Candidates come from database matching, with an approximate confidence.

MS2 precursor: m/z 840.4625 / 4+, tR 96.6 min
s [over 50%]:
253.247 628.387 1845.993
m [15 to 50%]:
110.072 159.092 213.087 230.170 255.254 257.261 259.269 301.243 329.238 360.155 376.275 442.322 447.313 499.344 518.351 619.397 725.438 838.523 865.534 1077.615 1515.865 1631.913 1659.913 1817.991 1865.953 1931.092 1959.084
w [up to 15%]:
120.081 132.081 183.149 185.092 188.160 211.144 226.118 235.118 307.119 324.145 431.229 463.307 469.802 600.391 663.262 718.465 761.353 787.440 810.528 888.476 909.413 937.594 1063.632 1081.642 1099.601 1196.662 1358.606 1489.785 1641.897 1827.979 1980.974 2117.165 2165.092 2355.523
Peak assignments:
- y1, 376.275
- y2, 447.313
- y3, 518.351
- y4, 619.397
- y5, 718.465
- y6, 865.534
- y8, 1077.615
- y15, 1980.974
- y17, 2165.092
- b1, 329.238
- b2, 442.322
- b3, 499.344
- b4, 628.387
- b5, 725.438
- b6, 838.523
- b7, 937.594
- b9, 1081.642
- b13, 1515.865
- b15, 1659.913
- b16, 1845.993
- b17, 1959.084
- y9-H2O, 1196.662
- b9-H2O, 1063.632
- b15-H2O, 1641.897
- b16-H2O, 1827.979
- a1, 301.243
- a4, 600.391
- a6, 810.528
- a15, 1631.913
- a16, 1817.991
- a17, 1931.092
- internal PI-CO, 183.149
- internal PD-CO, 185.092
- internal PI, 211.144
- internal PD, 213.087
- internal HP, 235.118
- internal WH, 324.145
- internal PDF, 360.155
- imm. H, 110.072
- imm. F, 120.081
- imm. W, 159.092
- cleaved tag, 230.170
Candidate: (+229.16)-VIGEPIVSGLALDGSWLWHPDFVTAAK(+229.16) + a sodium ion in place of a proton (+21.982 Da) (site open), 90%
From protein: dihydropyrimidinase (KIW84_020585, A0A9D4Y6S0); Location: 314-340

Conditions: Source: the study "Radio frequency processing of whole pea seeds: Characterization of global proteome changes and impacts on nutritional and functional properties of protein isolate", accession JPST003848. Organism: Lathyrus oleraceus subsp. oleraceus. Sample conditions: material: seed protein isolate. Cleavage enzyme: trypsin. Which instrument? Q Exactive.